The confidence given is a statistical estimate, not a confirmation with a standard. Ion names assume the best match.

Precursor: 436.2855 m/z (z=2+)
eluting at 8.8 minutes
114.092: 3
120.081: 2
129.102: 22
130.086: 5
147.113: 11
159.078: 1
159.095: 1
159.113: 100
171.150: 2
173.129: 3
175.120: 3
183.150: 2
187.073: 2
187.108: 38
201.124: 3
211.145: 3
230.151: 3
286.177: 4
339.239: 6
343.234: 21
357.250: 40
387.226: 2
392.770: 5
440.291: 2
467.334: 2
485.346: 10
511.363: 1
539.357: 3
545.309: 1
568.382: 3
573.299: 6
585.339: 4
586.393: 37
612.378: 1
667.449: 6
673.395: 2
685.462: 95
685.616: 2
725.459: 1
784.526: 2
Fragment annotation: {"y1-H2O": 129.102, "y1-NH3": 130.086, "y1": 147.113, "a2": 159.113, "internal-VT-CO": 173.129, "internal-PI-CO": 183.150, "b2": 187.108, "internal-VT": 201.124, "internal-PI": 211.145, "internal-TK": 230.151, "b3": 286.177, "y3-H2O": 339.239, "y6++": 343.234, "y3": 357.250, "b4": 387.226, "y7++": 392.770, "y4-H2O": 467.334, "y4": 485.346, "y5-H2O": 568.382, "y5": 586.393, "b6": 612.378, "y6-H2O": 667.449, "y6": 685.462, "b7": 725.459, "y7": 784.526}
Call: SVVTKPIK (firm)
Mods: none
Calculated mass: 870.5539 Da
Share of listed intensity explained: 92%
Bonds covered: 7 of 7
Protein match: Signal recognition particle protein (ffh, F0RF31)
Position in protein: 263-270
Protein's organism: Cellulophaga lytica
Precursor neutral mass: 870.556 Da
Order not fixed by the main ion series: none

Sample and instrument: Species listed for the study: Cellulophaga lytica and Pseudosulfitobacter pseudonitzschiae. Sample details: material: cells from agar colonies; medium: RMAR agar (1.2% agar). Proteins were digested with trypsin. Setup: Orbitrap Exploris 480, HCD.